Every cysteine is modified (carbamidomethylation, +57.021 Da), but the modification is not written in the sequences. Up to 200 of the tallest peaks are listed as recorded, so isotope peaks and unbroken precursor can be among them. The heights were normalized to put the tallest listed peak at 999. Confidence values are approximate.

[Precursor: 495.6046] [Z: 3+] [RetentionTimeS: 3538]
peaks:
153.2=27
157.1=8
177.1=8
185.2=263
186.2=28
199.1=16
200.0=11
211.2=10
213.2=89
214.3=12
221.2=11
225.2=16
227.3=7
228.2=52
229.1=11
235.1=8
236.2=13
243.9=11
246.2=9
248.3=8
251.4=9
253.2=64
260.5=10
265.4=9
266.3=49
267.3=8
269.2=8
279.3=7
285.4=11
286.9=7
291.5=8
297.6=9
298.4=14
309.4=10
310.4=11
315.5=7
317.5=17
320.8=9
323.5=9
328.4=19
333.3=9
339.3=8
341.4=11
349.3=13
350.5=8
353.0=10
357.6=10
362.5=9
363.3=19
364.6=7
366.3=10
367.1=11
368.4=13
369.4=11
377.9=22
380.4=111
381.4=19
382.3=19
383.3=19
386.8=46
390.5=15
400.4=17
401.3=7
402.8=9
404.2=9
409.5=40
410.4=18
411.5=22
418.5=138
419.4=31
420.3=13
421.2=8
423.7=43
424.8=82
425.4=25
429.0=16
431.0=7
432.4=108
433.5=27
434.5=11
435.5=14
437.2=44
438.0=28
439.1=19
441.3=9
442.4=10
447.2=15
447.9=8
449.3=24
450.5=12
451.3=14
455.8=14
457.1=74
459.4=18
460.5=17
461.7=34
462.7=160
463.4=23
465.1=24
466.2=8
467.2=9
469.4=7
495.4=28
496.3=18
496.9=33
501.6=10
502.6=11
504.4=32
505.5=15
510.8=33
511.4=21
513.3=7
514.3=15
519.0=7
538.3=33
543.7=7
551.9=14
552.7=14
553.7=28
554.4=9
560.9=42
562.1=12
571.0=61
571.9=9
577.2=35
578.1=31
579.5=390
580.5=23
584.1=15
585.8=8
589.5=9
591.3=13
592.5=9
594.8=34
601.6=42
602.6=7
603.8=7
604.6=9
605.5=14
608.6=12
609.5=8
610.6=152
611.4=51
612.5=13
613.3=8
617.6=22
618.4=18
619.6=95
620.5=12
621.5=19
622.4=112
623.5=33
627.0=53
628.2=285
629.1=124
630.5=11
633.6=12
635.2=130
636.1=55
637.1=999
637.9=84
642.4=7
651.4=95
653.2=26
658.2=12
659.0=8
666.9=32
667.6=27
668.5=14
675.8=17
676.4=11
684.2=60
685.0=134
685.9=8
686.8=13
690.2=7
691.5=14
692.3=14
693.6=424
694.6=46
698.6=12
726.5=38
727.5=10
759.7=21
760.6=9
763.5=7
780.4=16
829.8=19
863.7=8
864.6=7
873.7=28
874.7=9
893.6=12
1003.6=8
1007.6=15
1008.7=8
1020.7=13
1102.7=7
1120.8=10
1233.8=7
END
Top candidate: VLDHFNHEINIK(+6.02) (confident, 99%)
PTMs: a heavy SILAC label on K12; Mass error: +2.7 ppm; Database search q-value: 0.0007; Precursor neutral mass: 1483.792 Da
Ion assignments: 637.1 y10++; 693.6 y11++; 579.5 y9++; 628.2 y10-H2O++ or y10-NH3++; 185.2 a2; 462.7 y11+++; 610.6 b10++; 622.4 y5; 380.4 y3 or y6++; 432.4 b7++; 213.2 b2; 266.3 y2; 726.5 b6; 623.5 y5 iso1; 510.8 y8++; 666.9 b11++; 873.7 y7; 153.2 y1; 759.7 y6; 727.5 b6 iso1; 874.7 y7 iso1; 760.6 y6 iso1

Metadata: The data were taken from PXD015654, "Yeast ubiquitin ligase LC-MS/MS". The sample was obtained from Saccharomyces cerevisiae. The study screens for substrates of the yeast ubiquitin ligase Hrt3 (F-box subunit of the SCF complex) by combining SILAC quantitative proteomics with Hrt3 overexpression and knockout. Light- and heavy-labelled cultures are mixed, and ubiquitin conjugates or total lysates are separated by SDS-PAGE into gel slices for LC-MS/MS. Sample details: material: cells; medium: synthetic complete medium (SILAC light/heavy); time: early logarithmic phase. The enzyme used for digestion was trypsin. Spectra from LTQ Orbitrap Velos, fragmentation method CID. Fragment tolerance: 0.5 m/z.